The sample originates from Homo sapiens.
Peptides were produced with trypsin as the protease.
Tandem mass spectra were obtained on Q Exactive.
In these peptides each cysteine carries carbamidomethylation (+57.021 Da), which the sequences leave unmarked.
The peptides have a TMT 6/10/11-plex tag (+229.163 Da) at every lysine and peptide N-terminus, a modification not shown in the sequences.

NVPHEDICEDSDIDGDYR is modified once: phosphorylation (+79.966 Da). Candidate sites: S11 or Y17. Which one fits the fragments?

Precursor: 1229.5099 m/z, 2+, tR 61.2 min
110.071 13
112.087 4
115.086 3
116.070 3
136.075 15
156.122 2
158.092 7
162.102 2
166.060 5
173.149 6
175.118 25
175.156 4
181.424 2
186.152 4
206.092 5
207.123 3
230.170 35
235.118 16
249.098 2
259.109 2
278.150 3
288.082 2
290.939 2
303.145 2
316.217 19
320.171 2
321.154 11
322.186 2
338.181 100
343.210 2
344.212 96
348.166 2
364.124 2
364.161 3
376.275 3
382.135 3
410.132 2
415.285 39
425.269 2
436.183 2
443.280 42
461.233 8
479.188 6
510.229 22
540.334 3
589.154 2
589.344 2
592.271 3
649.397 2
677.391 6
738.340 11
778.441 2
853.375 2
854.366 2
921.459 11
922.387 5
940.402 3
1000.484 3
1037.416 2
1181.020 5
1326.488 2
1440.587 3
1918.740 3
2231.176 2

Modification site S11, peptide NVPHEDICEDS[+79.9663]DIDGDYR. There is a fit between y2 at 338.181, y4 at 510.229 and y6 at 738.340 and S11, and none between y2 at 338.181, y4 at 510.229 and y6 at 738.340 and Y17.

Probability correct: 99%
Ion assignments: imm. H (110.07); imm. R-17 (112.09); imm. Y (136.08); y1-17 (158.09); y1 (175.12); int(PH-28) (207.12); whole tag (230.17); int(PH) (235.12); int(DGD) (288.08); a1 (316.22); y2-18 (320.17); y2-17 (321.15); y2 (338.18); b1 (344.21); int(HED-18) (364.12); int(PHE) (364.16); int(HED) (382.14); a2 (415.29); b2-18 (425.27); y3-17 (436.18); b2 (443.28); int(PHED) (479.19); y4 (510.23); b3 (540.33); int(PHEDI) (592.27); a4 (649.40); b4 (677.39); y6 (738.34); b6 (921.46); y8-98 (922.39); y9-98 (1037.42); y11-98 (1326.49)